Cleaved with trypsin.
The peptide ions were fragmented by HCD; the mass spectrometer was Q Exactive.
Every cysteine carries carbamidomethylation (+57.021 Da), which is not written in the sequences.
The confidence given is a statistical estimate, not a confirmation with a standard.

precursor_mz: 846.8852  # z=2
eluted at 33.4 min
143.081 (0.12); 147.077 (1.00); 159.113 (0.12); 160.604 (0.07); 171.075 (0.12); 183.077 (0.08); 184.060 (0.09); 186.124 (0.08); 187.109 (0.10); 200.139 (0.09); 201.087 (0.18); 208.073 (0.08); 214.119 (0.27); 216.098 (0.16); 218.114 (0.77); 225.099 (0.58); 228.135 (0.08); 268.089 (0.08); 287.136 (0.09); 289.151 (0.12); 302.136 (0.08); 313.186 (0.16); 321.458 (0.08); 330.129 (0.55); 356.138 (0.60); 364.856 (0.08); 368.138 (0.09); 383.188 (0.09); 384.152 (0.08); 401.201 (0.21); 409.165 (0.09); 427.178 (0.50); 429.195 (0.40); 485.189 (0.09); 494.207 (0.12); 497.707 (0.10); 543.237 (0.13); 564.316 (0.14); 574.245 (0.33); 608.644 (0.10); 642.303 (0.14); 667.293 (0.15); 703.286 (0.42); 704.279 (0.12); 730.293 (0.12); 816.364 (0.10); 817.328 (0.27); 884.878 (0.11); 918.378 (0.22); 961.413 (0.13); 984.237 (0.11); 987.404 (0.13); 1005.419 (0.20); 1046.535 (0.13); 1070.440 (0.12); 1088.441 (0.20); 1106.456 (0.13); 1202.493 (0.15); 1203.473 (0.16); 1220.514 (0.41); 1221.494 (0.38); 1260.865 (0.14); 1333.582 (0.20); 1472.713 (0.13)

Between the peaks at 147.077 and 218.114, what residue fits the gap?
A residue mass of 71.037, that of alanine (A), matches the observed gap of 71.037.

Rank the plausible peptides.
SHMAFENTSTNIAAAQ
Chance of being right: 0.99

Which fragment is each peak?
147.077 [y1]; 218.114 [y2]; 356.138 [b3]; 225.099 [b2]; 427.178 [b4]; 703.286 [b6]; 1220.514 [b11]; 574.245 [b5]; 214.119 [internal AAA]; 817.328 [b7]; 918.378 [b8]; 1088.441 [b10-H2O]; 1333.582 [b12]; 1005.419 [b9]; 201.087 [y2-NH3]; 1203.473 [b11-NH3]; 216.098 [internal NT]; 667.293 [b12++]; 1202.493 [b11-H2O]; 1106.456 [b10]; 987.404 [b9-H2O]; 143.081 [internal AA]; 494.207 [b9-H2O++]; 289.151 [y3]; 409.165 [b4-H2O]; 200.139 [internal NI-CO]; 228.135 [internal NI]

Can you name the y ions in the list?
y1, y2 and y3.

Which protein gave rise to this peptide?
UTP--glucose-1-phosphate uridylyltransferase (MMYC01_210161, A0A175VPZ3), residues 35 to 50.